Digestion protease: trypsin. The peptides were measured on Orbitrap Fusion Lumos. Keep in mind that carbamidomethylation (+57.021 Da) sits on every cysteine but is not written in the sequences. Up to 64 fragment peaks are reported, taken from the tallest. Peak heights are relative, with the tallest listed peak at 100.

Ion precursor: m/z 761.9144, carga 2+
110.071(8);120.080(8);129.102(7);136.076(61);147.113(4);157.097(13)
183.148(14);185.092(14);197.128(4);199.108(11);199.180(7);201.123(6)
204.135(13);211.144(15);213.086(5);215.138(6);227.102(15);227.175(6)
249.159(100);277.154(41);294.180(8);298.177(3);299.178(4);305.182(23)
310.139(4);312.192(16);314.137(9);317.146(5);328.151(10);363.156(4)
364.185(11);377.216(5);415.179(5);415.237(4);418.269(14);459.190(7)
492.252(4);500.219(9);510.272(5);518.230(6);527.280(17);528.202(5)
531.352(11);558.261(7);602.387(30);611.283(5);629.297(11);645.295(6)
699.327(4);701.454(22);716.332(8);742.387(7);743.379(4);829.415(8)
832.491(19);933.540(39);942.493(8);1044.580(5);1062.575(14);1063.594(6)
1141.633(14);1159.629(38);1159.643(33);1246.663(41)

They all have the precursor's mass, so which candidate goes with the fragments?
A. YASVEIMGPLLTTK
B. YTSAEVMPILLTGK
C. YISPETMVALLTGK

C (YISPETMVALLTGK).

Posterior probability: 0.99
Matched peaks: 147.113 [y1] | 204.135 [y2] | 305.182 [y3] | 418.269 [y4] | 531.352 [y5] | 602.387 [y6] | 701.454 [y7] | 832.491 [y8] | 933.540 [y9] | 1062.575 [y10] | 1159.643 [y11] | 1246.663 [y12] | 277.154 [b2] | 364.185 [b3] | 129.102 [y1-H2O] | 1044.580 [y10-H2O] | 1141.633 [y11-H2O] | 249.159 [a2] | 157.097 [internal-SP-CO] | 185.092 [internal-SP] | 197.128 [internal-LT-H2O] | 199.108 [internal-PE-CO] | 199.180 [internal-LL-CO] | 201.123 [internal-IS] | 215.138 [internal-LT] | 227.102 [internal-PE] | 227.175 [internal-LL] | 298.177 [internal-ISP] | 310.139 [internal-PET-H2O] | 314.137 [internal-SPE] | 328.151 [internal-PET] | 415.179 [internal-SPET] | 415.237 [internal-MVAL] | 459.190 [internal-PETM] | 558.261 [internal-PETMV] | 629.297 [internal-PETMVA] | 136.076 [imm. Y]